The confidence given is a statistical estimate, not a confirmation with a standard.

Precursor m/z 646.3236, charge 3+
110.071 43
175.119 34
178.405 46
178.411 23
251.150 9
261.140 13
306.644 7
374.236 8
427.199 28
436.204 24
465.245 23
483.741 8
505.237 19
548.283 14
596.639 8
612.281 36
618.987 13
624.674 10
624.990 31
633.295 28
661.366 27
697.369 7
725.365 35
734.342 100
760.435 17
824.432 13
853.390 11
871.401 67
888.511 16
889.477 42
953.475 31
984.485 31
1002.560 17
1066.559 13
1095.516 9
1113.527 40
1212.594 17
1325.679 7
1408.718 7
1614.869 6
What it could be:
1. [TMTpro]-C[Carbamidomethyl]M[Oxidation]LVELHTQSQDR, probability 99%
Calculated mass: 1935.9467 Da | Share of listed intensity explained: 84% | Cleavages seen: 10 of 12 | Precursor neutral mass: 1935.949 Da | Peptide ends: one end was not made by the enzyme | Order not fixed by the main ion series: S10-D12
Explained peaks:
- y6, 734.342
- y7, 871.401
- imm(H), 110.071
- b5-CH4SO, 889.477
- y9, 1113.527
- b2, 612.281
- b3, 725.365
- y1, 175.119
- precursor-CH4SO+++, 624.990
- y8, 984.485
- b5, 953.475
- y7-H2O++, 427.199
- y5, 633.295
- b3-CH4SO, 661.366
- y7++, 436.204
- b1, 465.245
- y4, 505.237
- b6-CH4SO, 1002.560
- b4-CH4SO, 760.435
- y10, 1212.594
- b2-CH4SO, 548.283
- b4, 824.432
- b6, 1066.559
- y7-H2O, 853.390
- internal LH, 251.150
- y9-H2O, 1095.516
- y8-H2O++, 483.741
- a3, 697.369
- y12-CH4SO, 1408.718
- y11, 1325.679

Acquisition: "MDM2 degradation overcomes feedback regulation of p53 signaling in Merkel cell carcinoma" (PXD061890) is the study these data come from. The biological material was derived from Homo sapiens. Proteins were cut into peptides with trypsin. Recorded with HCD fragmentation (instrument: Orbitrap Fusion Lumos).